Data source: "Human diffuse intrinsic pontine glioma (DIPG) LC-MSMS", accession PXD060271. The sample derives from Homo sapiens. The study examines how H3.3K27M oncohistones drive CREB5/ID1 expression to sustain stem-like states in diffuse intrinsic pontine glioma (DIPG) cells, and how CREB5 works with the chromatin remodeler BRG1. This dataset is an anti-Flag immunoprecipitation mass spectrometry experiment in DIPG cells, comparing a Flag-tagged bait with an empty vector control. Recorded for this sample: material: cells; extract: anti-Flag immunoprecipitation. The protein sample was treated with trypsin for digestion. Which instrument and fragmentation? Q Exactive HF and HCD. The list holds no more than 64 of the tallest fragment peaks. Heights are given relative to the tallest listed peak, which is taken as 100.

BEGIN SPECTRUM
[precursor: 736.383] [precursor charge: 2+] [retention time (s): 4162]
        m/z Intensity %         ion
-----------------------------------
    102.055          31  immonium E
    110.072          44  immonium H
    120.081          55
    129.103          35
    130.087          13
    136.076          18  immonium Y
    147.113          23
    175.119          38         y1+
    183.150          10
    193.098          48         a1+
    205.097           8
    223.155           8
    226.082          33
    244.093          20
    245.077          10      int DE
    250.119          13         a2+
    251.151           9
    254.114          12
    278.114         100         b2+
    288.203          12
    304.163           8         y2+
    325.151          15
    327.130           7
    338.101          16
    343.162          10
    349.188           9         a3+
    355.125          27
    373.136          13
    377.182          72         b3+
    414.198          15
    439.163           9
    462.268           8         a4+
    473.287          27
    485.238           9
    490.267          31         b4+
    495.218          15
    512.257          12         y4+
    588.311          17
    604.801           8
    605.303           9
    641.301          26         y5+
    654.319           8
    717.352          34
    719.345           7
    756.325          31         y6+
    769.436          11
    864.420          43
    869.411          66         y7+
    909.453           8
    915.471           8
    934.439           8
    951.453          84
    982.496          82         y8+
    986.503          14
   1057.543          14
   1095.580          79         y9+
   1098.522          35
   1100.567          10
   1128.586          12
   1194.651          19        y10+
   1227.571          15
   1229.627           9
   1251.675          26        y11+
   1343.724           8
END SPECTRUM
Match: [+57.0215]-YGVIILDEAHER, 0.85; alternatively none of these, 0.15
Theoretical neutral mass: 1470.7467 Da; Intensity explained: 50%; Backbone bonds with an ion: 10 of 11; Source protein: ATP-dependent RNA helicase DHX15 (DHX15, O43143); Position in protein: 254-265